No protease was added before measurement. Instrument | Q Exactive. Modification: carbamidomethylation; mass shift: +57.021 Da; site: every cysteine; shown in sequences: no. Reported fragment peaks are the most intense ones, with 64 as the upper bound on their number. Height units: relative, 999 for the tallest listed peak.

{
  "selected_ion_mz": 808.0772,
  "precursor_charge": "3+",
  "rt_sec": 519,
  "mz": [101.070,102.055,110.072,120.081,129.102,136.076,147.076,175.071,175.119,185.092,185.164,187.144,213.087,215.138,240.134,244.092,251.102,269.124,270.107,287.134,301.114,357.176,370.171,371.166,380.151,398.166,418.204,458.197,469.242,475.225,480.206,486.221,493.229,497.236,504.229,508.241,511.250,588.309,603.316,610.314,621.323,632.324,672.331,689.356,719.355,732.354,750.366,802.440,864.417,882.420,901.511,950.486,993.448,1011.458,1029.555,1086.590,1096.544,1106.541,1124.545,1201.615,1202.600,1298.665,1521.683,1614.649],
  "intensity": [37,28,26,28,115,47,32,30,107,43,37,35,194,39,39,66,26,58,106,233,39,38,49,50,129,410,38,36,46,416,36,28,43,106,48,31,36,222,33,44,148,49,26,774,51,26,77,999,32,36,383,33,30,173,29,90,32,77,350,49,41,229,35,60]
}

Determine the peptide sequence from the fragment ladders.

Precursor at m/z 808.0772 and 3+, hence neutral mass 2421.210 Da.

In the y series, reading runs from the C-terminus and begins at water plus a proton (19.018):
y1 175.119: +156.101 = R
y3 418.204: +243.085 = a gap that could be D + Q, or E + N, or G + W
y4 475.225: +57.021 = G
y5 588.309: +113.084 = L/I
y6 689.356: +101.047 = T
y7 802.440: +113.084 = L/I
y8 901.511: +99.071 = V
y10 1086.590: +185.079 = a gap that could be A + N, or G + Q
y11 1201.615: +115.025 = D
y12 1298.665: +97.050 = P
Spacing between the final y ion and MH+: 1123.55 = a gap (residues unknown)

b-ion series, N-terminus onward, starting at 1.007 (a proton):
b2 175.071: +174.064 = maybe S + S
b ion 504.229: +329.158 = a gap (residues unknown)
b ion 632.324: +128.095 = K
b ion 719.355: +87.031 = S
b ion 882.420: +163.065 = Y
b ion 1011.458: +129.038 = E
b ion 1124.545: +113.087 = L/I

These singly charged ions give only part of the sequence: [174.064 Da][329.158 Da]KSYELPD[185.079 Da]VLTLG[243.085 Da]R. L stands for leucine or isoleucine, which have the same mass.

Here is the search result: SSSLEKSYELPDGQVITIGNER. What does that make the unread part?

The gap of 174.064 is SS, calculated 174.064.
The gap of 329.158 is SLE, calculated 329.159.
The gap of 185.079 is GQ, calculated 185.080.
The gap of 243.085 is NE, calculated 243.086.
Its calculated mass is 2421.202 Da, and the precursor gives 2421.210.

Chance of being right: 99%
Ion assignments: 101.07 [imm. Q], 102.06 [imm. E], 136.08 [imm. Y], 147.08 [a2], 175.07 [b2], 175.12 [y1], 185.09 [PD-CO internal], 187.14 [IT-CO internal], 213.09 [PD internal], 215.14 [IT internal], 244.09 [b3-H2O], 251.10 [SY internal], 270.11 [PDG internal], 287.13 [y2-NH3], 301.11 [DGQ internal], 357.18 [b4-H2O], 398.17 [PDGQ internal], 418.20 [y3], 458.20 [y4-NH3], 475.23 [y4], 486.22 [b5-H2O], 493.23 [SYEL internal], 497.24 [PDGQV internal], 504.23 [b5], 508.24 [EKSY internal], 588.31 [y5], 610.31 [PDGQVI internal], 632.32 [b6], 672.33 [y6-NH3], 689.36 [y6], 719.36 [b7], 802.44 [y7], 882.42 [b8], 901.51 [y8], 993.45 [b9-H2O], 1011.46 [b9], 1086.59 [y10], 1096.54 [a10], 1106.54 [b10-H2O], 1124.55 [b10], 1201.62 [y11], 1298.67 [y12]